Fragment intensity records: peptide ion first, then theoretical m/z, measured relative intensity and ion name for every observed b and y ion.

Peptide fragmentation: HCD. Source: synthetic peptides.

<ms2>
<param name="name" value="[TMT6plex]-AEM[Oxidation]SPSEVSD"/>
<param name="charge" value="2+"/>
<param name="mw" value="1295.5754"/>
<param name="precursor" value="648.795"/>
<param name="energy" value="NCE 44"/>
<mz>430.250 664.317 221.077 577.285 301.207 134.045 977.445 848.402 320.145</mz>
<intensity>999 929 719 639 340 320 160 140 20</intensity>
<ion>"b2" "b4" "y2" "b3" "b1" "y1" "b7" "b6" "y3"</ion>
</ms2>

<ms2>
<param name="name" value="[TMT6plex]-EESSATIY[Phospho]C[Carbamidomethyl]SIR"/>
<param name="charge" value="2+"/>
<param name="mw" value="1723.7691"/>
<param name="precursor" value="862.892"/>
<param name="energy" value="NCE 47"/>
<mz>175.119 733.357 834.404 359.213 662.319 488.255 575.287 288.203 375.235 535.266 778.295</mz>
<intensity>999 470 460 440 360 240 210 150 120 70 50</intensity>
<ion>"y1" "b5" "b6" "b1" "b4" "b2" "b3" "y2" "y3" "y4" "y5"</ion>
</ms2>

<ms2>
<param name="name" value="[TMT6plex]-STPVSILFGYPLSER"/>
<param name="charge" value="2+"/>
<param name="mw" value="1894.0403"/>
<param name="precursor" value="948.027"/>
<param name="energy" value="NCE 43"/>
<mz>317.202 418.250 175.119 701.403 601.330 814.487 614.371 927.571 1477.805 821.415 968.484 391.194 304.162 1081.568 1281.684 764.394 1131.661 1194.652 1074.640 515.303 504.278 1380.752 1720.936 1294.724 1578.853</mz>
<intensity>999 679 629 420 300 230 200 130 130 120 110 100 90 90 90 60 60 50 40 30 20 20 20 10 10</intensity>
<ion>"b1" "b2" "y1" "b5" "y5" "b6" "b4" "b7" "y13" "y7" "y8" "y3" "y2" "y9" "y11" "y6" "b9" "y10" "b8" "b3" "y4" "y12" "b14" "b10" "y14"</ion>
</ms2>

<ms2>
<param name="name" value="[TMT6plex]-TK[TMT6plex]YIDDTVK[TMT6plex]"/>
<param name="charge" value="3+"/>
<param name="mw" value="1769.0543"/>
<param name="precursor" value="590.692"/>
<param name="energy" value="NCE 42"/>
<mz>376.276 597.842 576.392 540.329 806.446 426.273 691.419 344.742 475.344 648.366 331.218 482.815 919.530 1194.677 720.429 697.900 1082.593 688.476 851.539 1079.650</mz>
<intensity>999 699 500 470 450 350 330 230 230 190 150 130 100 90 70 60 60 50 40 40</intensity>
<ion>"y1" "b6²⁺" "y3" "b5²⁺" "y5" "b3²⁺" "y4" "b2²⁺" "y2" "b7²⁺" "b1" "b4²⁺" "y6" "b6" "y8²⁺" "b8²⁺" "y7" "b2" "b3" "b5"</ion>
</ms2>

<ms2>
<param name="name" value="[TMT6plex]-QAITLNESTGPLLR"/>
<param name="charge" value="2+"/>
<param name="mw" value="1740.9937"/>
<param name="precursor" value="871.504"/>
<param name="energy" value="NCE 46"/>
<mz>358.229 429.266 175.119 542.350 643.398 555.361 743.441 756.482 498.340 870.525 288.203 656.409 999.567 872.484 986.527 1099.611 1200.658 1384.779 1086.599 1313.742</mz>
<intensity>999 739 569 390 340 130 130 120 100 90 80 50 40 30 30 30 30 20 10 10</intensity>
<ion>"b1" "b2" "y1" "b3" "b4" "y5" "y7" "b5" "y4" "b6" "y2" "y6" "b7" "y8" "y9" "y10" "y11" "y13" "b8" "y12"</ion>
</ms2>

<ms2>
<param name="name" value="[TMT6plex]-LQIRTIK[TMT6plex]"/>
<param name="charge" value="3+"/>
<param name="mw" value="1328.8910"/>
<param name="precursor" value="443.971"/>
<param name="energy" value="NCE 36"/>
<mz>376.276 471.313 590.407 343.254 489.360 370.753 584.397 494.329 421.276 477.819 373.758 245.184</mz>
<intensity>999 849 579 509 450 240 210 160 120 100 40 20</intensity>
<ion>"y1" "b2" "y3" "b1" "y2" "b4²⁺" "b3" "y6²⁺" "b5²⁺" "b6²⁺" "y4²⁺" "y2²⁺"</ion>
</ms2>

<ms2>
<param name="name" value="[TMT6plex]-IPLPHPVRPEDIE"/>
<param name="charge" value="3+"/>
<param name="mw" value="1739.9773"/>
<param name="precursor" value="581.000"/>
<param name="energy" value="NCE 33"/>
<mz>553.391 954.489 343.254 740.927 394.255 148.060 787.503 1091.548 594.804 650.444 477.748 857.436 440.307 546.278 699.872 758.368 797.469 1188.601 261.145</mz>
<intensity>999 909 220 170 130 80 70 60 50 50 40 40 20 20 20 20 20 20 10</intensity>
<ion>"b3" "y8" "b1" "b11²⁺" "b5²⁺" "y1" "b5" "y9" "y10²⁺" "b4" "y8²⁺" "y7" "b2" "y9²⁺" "y12²⁺" "y6" "b12²⁺" "y10" "y2"</ion>
</ms2>

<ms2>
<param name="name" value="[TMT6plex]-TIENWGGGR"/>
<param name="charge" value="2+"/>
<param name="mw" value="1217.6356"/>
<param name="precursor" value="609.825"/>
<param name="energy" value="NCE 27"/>
<mz>331.218 573.345 646.306 175.119 687.387 888.432 444.302 346.183 532.263 775.348 873.467 1044.531 930.488 289.162 232.140</mz>
<intensity>999 809 719 619 400 310 290 260 230 230 220 220 200 100 50</intensity>
<ion>"b1" "b3" "y6" "y1" "b4" "y8" "b2" "y4" "y5" "y7" "b5" "b8" "b6" "y3" "y2"</ion>
</ms2>

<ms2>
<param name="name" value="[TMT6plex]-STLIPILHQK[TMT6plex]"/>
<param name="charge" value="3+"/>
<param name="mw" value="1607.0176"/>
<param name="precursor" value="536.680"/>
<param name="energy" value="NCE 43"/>
<mz>531.334 644.418 504.334 418.250 376.276 641.393 317.202 321.200 854.555 754.477 741.471 646.419 964.614 867.561 967.639</mz>
<intensity>999 879 519 440 370 180 90 90 70 60 50 30 20 10 10</intensity>
<ion>"b3" "b4" "y2" "b2" "y1" "y3" "b1" "y3²⁺" "b6" "y4" "b5" "y9²⁺" "y6" "y5" "b7"</ion>
</ms2>

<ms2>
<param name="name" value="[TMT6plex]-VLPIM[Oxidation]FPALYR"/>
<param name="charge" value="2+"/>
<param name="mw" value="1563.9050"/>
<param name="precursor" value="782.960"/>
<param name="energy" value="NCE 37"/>
<mz>329.239 442.323 175.119 619.356 652.460 1123.597 766.425 799.495 946.563 1236.681 539.375 338.182 451.266 522.303 562.302 913.460 1114.653 1026.544 1227.737</mz>
<intensity>999 809 230 130 130 130 100 70 50 50 40 30 20 20 20 20 20 10 10</intensity>
<ion>"b1" "b2" "y1" "y5" "b4" "y9" "y6" "b5" "b6" "y10" "b3" "y2" "y3" "y4" "y9²⁺" "y7" "b8" "y8" "b9"</ion>
</ms2>

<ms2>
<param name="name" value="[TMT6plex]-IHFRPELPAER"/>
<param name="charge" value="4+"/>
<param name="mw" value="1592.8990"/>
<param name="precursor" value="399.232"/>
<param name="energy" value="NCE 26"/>
<mz>505.293 472.251 561.835 236.629 337.198 375.199 557.804 175.119 304.162 374.892 343.254 240.660 392.245 440.771 480.313 484.270</mz>
<intensity>999 470 370 330 270 250 90 70 70 70 40 30 30 20 20 10</intensity>
<ion>"b6²⁺" "y4" "b7²⁺" "y4²⁺" "b6³⁺" "y3" "y9²⁺" "y1" "y2" "b7³⁺" "b1" "b2²⁺" "b4²⁺" "b5²⁺" "b2" "y8²⁺"</ion>
</ms2>